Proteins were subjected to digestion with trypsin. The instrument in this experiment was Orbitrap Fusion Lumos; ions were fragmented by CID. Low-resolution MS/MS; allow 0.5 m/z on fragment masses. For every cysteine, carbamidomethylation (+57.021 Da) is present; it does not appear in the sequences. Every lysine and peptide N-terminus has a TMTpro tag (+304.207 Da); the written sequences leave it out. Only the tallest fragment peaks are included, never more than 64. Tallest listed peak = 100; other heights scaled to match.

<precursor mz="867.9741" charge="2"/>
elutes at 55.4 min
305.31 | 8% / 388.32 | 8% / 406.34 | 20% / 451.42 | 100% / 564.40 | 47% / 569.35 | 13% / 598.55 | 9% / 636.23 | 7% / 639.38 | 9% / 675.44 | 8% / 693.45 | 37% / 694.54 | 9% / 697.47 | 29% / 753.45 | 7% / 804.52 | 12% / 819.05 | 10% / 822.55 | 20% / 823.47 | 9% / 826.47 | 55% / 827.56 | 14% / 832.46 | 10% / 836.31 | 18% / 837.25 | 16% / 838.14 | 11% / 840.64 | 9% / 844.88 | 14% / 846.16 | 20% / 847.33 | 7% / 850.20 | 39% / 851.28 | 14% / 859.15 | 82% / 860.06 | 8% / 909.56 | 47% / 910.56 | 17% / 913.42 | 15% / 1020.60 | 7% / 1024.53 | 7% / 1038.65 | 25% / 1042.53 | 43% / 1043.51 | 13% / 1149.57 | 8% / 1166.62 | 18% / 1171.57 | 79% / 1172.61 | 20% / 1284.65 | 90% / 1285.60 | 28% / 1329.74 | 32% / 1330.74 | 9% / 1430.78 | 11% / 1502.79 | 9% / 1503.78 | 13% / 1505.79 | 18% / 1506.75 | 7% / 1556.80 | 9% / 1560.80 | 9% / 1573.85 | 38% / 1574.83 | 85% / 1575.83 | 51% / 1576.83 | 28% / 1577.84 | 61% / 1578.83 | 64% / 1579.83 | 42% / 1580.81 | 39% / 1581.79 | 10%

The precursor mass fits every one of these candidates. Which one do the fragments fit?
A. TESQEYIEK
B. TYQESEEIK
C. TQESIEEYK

Answer: B, TYQESEEIK.

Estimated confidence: confident
Peak assignments:
b1: 406.34
y1: 451.42
y2: 564.40
b2: 569.35
y3-H2O: 675.44
y3: 693.45
y3 isotope: 694.54
b3: 697.47
y4-H2O: 804.52
y4: 822.55
y4 isotope: 823.47
b4: 826.47
b4 isotope: 827.56
p-H2O(2+): 859.15
y5: 909.56
y5 isotope: 910.56
b5: 913.42
y6-H2O: 1020.60
b6-H2O: 1024.53
y6: 1038.65
b6: 1042.53
b6 isotope: 1043.51
y7-NH3: 1149.57
y7: 1166.62
b7: 1171.57
b7 isotope: 1172.61
b8: 1284.65
b8 isotope: 1285.60
y8: 1329.74
y8 isotope: 1330.74